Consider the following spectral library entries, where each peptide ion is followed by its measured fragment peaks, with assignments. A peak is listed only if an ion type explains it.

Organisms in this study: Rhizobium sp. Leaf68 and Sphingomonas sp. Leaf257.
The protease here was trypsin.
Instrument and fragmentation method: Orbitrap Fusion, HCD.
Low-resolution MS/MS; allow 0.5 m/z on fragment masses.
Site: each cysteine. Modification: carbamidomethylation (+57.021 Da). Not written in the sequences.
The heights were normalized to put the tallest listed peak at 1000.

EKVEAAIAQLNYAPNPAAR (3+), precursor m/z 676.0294
974.50 [54] y9 iso1, 973.46 [126] y9, 941.58 [30] b9 iso1, 940.52 [91] b9, 860.47 [59] y8 iso1, 859.51 [170] y8, 812.41 [38] b8, 742.36 [28] b7 iso1, 741.42 [88] b7, 723.44 [86] b7-H2O
697.33 [113] y7 iso1, 696.43 [341] y7, 665.88 [36] b12^2+, 626.32 [272] y6 iso1, 625.36 [1000] y6, 610.30 [43] b6-H2O, 557.22 [29] b5, 539.25 [31] b5-H2O, 528.41 [70] y5, 468.23 [28] b4-H2O
414.29 [171] y4, 357.27 [43] b3, 339.18 [56] b3-H2O, 313.31 [195] y6^2+, 240.12 [59] b2-H2O, 228.13 [54] y2-H2O, 175.04 [55] y1, 136.08 [125] Imm-Y
Est. probability: 99%

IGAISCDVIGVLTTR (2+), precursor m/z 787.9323
1133.65 [165] y10, 974.58 [115] y9 iso1, 973.51 [242] y9, 858.66 [266] y8, 760.51 [111] y7 iso1, 759.46 [489] y7, 647.21 [182] y6 iso1, 646.38 [1000] y6, 589.32 [138] y5, 490.22 [292] y4
380.28 [109] y7^2+, 377.19 [209] y3, 327.26 [519] a4, 242.15 [971] b3, 175.12 [248] y1, 171.02 [364] b2
Est. probability: 98%

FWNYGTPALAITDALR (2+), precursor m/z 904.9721
1199.78 [59] y12 iso1, 1198.64 [68] y12, 1041.61 [674] y10 iso1, 1040.65 [1000] y10, 943.58 [57] y9, 873.52 [58] y8 iso1, 872.51 [144] y8, 769.37 [85] b6, 760.43 [120] y7 iso1, 759.46 [233] y7
752.41 [99] b6-NH3, 689.27 [84] y6 iso1, 688.41 [217] y6, 668.34 [71] b5, 611.30 [96] b4, 591.04 [100] y12-H2O^2+, 583.24 [89] a4, 576.38 [82] y5 iso1, 575.33 [180] y5, 521.02 [74] y10^2+
474.31 [111] y4, 449.14 [165] b3 iso1, 448.22 [542] b3, 359.26 [242] y3, 341.21 [98] y3-H2O, 334.17 [807] b2, 306.15 [438] a2, 288.17 [59] y2, 175.02 [489] y1, 159.06 [169] Imm-W
136.02 [59] Imm-Y
Est. probability: 99%

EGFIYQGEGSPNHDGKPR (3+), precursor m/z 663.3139
920.48 [127] y8, 827.71 [155] y15^2+, 771.56 [1000] y14^2+, 689.92 [310] y13^2+, 625.88 [782] y12^2+, 610.08 [133] b5, 572.23 [180] y5, 532.48 [353] y10^2+, 457.33 [289] y4, 429.17 [184] b4-H2O
334.12 [272] b3, 272.08 [193] y2, 186.91 [394] b2, 175.11 [147] y1, 158.97 [181] a2, 136.08 [213] Imm-Y, 120.09 [358] Imm-F
Est. probability: 99%

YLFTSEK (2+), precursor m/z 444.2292
725.51 [20] y6 iso1, 724.39 [180] y6, 611.33 [767] y5, 593.33 [137] y5-H2O, 465.16 [54] y4 iso1, 464.24 [239] y4, 447.16 [50] y4-NH3, 364.21 [31] y3 iso1, 363.20 [274] y3, 345.15 [38] y3-H2O
277.18 [144] b2, 276.17 [113] y2, 258.11 [108] y2-H2O, 249.12 [1000] a2, 147.09 [163] y1, 129.09 [138] y1-H2O, 120.04 [380] Imm-F
Est. probability: 99%

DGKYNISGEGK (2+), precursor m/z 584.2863
867.46 [530] y8, 850.40 [60] y8-NH3, 705.40 [231] y7 iso1, 704.40 [440] y7, 591.33 [84] y6 iso1, 590.25 [191] y6, 578.38 [124] b5, 526.70 [331] y10^2+, 498.44 [417] y9^2+, 478.32 [183] y5 iso1
477.20 [476] y5, 464.17 [245] b4, 459.22 [96] y5-H2O, 390.17 [255] y4, 333.21 [108] y3, 315.24 [66] y3-H2O, 301.14 [91] b3, 283.17 [365] b3-H2O, 204.15 [490] y2, 186.11 [267] y2-H2O
147.09 [82] y1, 136.07 [122] Imm-Y, 129.10 [1000] y1-H2O
Est. probability: 99%